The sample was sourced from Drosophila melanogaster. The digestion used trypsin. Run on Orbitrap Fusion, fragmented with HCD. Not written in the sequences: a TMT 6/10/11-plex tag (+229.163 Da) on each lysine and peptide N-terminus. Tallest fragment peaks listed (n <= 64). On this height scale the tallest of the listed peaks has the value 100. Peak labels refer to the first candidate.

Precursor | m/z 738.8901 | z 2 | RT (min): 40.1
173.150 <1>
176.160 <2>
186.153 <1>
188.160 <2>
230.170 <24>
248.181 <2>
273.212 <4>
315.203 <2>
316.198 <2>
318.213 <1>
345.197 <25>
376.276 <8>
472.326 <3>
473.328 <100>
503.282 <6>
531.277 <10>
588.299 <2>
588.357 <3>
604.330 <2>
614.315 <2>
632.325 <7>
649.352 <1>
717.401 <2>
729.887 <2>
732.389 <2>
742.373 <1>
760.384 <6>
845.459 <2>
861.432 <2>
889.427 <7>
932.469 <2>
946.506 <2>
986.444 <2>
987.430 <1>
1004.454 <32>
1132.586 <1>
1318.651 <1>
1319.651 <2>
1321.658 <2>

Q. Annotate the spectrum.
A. 376.28 y1; 473.33 y2; 588.36 y3; 717.40 y4; 845.46 y5; 946.51 y6; 1132.59 y7; 345.20 b1; 531.28 b2; 632.33 b3; 760.38 b4; 889.43 b5; 1004.45 b6; 614.32 b3-H2O; 742.37 b4-H2O; 986.44 b6-H2O; 987.43 b6-NH3; 503.28 a2; 604.33 a3; 732.39 a4; 861.43 a5; 729.89 prec-H2O^2; 230.17 cleaved tag

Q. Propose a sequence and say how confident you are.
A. DWTQEDPK
P(correct): 0.99

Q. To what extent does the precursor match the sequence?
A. Referenced to the computed m/z of 738.8904, the error is -0.4 ppm.